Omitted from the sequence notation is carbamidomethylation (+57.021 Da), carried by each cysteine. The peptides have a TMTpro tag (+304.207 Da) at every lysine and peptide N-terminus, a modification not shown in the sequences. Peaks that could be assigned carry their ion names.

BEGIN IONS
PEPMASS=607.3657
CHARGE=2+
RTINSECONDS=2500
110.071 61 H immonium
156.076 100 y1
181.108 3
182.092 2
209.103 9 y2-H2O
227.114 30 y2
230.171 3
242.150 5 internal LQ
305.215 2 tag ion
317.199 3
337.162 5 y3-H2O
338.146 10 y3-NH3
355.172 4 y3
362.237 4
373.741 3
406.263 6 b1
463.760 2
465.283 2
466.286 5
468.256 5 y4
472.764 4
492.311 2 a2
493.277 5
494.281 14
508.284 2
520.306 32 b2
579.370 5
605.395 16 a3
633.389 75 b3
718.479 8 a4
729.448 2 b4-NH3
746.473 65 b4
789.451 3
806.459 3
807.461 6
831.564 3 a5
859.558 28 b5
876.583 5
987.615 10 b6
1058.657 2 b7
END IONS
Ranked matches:
1. TNLLLQAH, probability 0.99
Mods: only the fixed ones
Molecular formula: C48[13C]7H93N13[15N]2O15
Mass error: +1.4 ppm
Matched intensity: 87%
Backbone bonds with an ion: 7 of 7
Taxon: Homo sapiens
Precursor neutral mass: 1212.717 Da
Order not fixed by the main ion series: none

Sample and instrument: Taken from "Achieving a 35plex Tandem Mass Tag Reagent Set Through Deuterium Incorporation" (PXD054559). The biological source of the sample is Homo sapiens. Sample conditions: material: cells. Protease: trypsin. Fragmentation was carried out by HCD.